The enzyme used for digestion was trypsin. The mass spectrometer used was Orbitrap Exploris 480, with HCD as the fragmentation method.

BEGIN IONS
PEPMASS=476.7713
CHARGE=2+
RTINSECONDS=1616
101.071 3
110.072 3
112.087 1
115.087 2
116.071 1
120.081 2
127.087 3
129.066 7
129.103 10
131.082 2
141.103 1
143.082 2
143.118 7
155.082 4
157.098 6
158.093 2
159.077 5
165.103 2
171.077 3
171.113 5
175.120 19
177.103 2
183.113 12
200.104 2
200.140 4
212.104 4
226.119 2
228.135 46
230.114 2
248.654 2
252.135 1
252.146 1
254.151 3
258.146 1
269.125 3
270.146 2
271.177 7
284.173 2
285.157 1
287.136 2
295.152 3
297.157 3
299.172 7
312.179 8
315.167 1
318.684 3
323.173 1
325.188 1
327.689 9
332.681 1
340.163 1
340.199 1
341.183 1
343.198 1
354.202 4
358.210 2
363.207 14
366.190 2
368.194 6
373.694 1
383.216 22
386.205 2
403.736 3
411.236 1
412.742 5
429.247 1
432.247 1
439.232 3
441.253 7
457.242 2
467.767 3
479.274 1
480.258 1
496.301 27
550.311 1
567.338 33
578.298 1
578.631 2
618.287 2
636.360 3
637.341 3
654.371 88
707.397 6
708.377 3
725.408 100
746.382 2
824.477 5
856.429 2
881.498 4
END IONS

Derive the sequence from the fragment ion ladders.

Precursor neutral mass is 951.528 Da (m/z 476.7713, charge state 2+).

From a start of water plus a proton (19.018), the y ions read from the C-terminal end:
y1 175.120: +156.102 = R
y2 312.179: +137.059 = H
y3 383.216: +71.037 = A
y4 496.301: +113.085 = L/I
y5 567.338: +71.037 = A
y6 654.371: +87.033 = S
y7 725.408: +71.037 = A
y8 824.477: +99.069 = V
y9 881.498: +57.021 = G
From the final y ion to the full peptide (MH+): 71.04 = A

Take a proton (1.007) as the start and read the b series from the N-terminus:
b ion 129.066: +128.059 = maybe Q, or A + G; order not shown
b ion 228.135: +99.069 = V
b ion 299.172: +71.037 = A
b ion 386.205: +87.033 = S
b ion 457.242: +71.037 = A

Match: AGVASALAHR, calculated mass 951.525 Da. The masses do not tell L from I, so that choice is not read from the ladders.

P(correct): 99%
Annotated peaks: a2 at 101.071; imm H at 110.072; imm R-NH3 at 112.087; b2 at 129.066; internal-GV-CO at 129.103; internal-AS-CO at 131.082; internal-VA-CO at 143.118; internal-GV at 157.098; y1-NH3 at 158.093; internal-AS at 159.077; internal-VA at 171.113; y1 at 175.120; a3 at 200.140; internal-ASA-H2O at 212.104; b3 at 228.135; internal-ASA at 230.114; internal-VAS at 258.146; a4 at 271.177; y5 2+ at 284.173; y2-NH3 at 295.152; b4 at 299.172; y2 at 312.179; internal-GVAS at 315.167; y6-H2O 2+ at 318.684; y6 2+ at 327.689; internal-ASAL at 343.198; y7-H2O 2+ at 354.202; a5 at 358.210; y7 2+ at 363.207; y3-NH3 at 366.190; b5-H2O at 368.194; y3 at 383.216; b5 at 386.205; y8-H2O 2+ at 403.736; y8 2+ at 412.742; a6 at 429.247; y9-H2O 2+ at 432.247; b6-H2O at 439.232; y9 2+ at 441.253; b6 at 457.242; p-H2O 2+ at 467.767; y4-NH3 at 479.274; y4 at 496.301; y5-NH3 at 550.311; y5 at 567.338; y6-H2O at 636.360; y6-NH3 at 637.341; y6 at 654.371; y7-H2O at 707.397; y7-NH3 at 708.377; y7 at 725.408; y8 at 824.477; y9 at 881.498